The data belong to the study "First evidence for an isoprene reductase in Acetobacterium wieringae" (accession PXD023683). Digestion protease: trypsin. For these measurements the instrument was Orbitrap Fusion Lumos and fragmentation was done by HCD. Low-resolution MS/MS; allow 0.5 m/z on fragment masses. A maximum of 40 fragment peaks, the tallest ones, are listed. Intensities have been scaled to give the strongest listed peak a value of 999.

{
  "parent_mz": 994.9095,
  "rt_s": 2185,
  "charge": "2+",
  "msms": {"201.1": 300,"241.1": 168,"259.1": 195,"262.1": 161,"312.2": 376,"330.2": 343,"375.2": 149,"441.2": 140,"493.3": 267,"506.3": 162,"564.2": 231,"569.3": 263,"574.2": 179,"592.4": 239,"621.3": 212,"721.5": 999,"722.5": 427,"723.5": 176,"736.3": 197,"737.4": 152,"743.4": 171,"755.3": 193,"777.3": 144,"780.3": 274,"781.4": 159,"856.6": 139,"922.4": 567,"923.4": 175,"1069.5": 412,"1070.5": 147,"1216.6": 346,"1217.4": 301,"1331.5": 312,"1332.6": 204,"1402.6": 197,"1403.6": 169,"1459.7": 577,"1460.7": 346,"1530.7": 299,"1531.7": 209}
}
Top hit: EAEEAGADFFGEDDMIDK (high)
Modified residues: none
Chemical formula: C84H121N19O35S
Monoisotopic mass: 1987.7993 Da
Precursor mass error: +2.6 ppm
Bonds covered: 14 of 17
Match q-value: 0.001
Fragment matches:
y2	262.1
y3	375.2
y4	506.3
y5	621.3
y6	736.3
y8	922.4
y9	1069.5
y10	1216.6
y11	1331.5
y12	1402.6
y13	1459.7
y14	1530.7
b2	201.1
b3	330.2
y13-H2O 2+	721.5
b3-H2O	312.2
b4-H2O	441.2
b6-H2O	569.3
b8-H2O	755.3
y8 isotope	923.4
y9 isotope	1070.5
y10 isotope	1217.4
y11 isotope	1332.6
y12 isotope	1403.6
y13 isotope	1460.7
y14 isotope	1531.7